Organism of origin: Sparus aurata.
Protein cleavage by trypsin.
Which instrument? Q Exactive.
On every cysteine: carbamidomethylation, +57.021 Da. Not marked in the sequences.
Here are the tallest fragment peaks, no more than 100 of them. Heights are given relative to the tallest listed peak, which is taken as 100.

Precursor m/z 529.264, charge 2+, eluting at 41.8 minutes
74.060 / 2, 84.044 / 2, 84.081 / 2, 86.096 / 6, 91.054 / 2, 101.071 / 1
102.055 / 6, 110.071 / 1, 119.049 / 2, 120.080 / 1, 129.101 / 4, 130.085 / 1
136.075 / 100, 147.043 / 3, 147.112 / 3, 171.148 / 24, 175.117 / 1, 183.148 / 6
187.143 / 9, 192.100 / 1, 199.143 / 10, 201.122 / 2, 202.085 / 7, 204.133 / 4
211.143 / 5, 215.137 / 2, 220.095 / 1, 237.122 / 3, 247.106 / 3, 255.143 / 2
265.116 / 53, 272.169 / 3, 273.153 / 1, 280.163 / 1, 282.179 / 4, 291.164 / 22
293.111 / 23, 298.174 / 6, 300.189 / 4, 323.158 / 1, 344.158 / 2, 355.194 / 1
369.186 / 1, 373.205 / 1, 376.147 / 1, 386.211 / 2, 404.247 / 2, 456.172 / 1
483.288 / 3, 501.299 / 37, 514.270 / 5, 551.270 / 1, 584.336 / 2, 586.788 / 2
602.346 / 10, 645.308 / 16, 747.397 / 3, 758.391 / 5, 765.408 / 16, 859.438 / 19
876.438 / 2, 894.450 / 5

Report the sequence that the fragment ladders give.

Precursor m/z 529.264, charge 2+, neutral mass 1056.513 Da.

y ions in order from the C-terminus, measured from water plus a proton (19.018):
y1 147.112: +128.094 = K
y2 204.133: +57.021 = G
y3 291.164: +87.031 = S
y4 404.247: +113.083 = L/I
y5 501.299: +97.052 = P
y6 602.346: +101.047 = T
y7 765.408: +163.062 = Y
y8 894.450: +129.042 = E
Last y -> MH+ (whole peptide): 163.07 = Y

From a start of one proton (1.007), the b ions read from the N-terminal end:
b2 293.111: +292.104 = tentatively E + Y, order unknown
b3 456.172: +163.061 = Y

The assignment is YEYTPISGK, and calculation gives its mass as 1056.513 Da. The steps do not tell L from I, so the letters chosen there are not shown by the ladders.

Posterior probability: 0.99
Explained peaks: y1 at 147.112 | y2 at 204.133 | y3 at 291.164 | y4 at 404.247 | y5 at 501.299 | y6 at 602.346 | y7 at 765.408 | y8 at 894.450 | b2 at 293.111 | b3 at 456.172 | y1-18 at 129.101 | y1-17 at 130.085 | y3-18 at 273.153 | y5-18 at 483.288 | y6-18 at 584.336 | y7-18 at 747.397 | y8-18 at 876.438 | a2 at 265.116 | int. PI-28 at 183.148 | int. IS at 201.122 | int. PI at 211.143 | int. PIS-18 at 280.163 | int. PIS at 298.174 | int. PISG at 355.194 | imm(T) at 74.060 | imm(E-18) at 84.044 | imm(K-17) at 84.081 | imm(L/I) at 86.096 | imm(E) at 102.055 | imm(Y) at 136.075
Probable co-eluting peptide: VVTIMQNPR/2 at m/z 529.30, with y1 at 175.117 | b2 at 199.143 | y2 at 272.169 | b3 at 300.189 | y3 at 386.211 | y4 at 514.270 | y5 at 645.308 | y6 at 758.391 | y7 at 859.438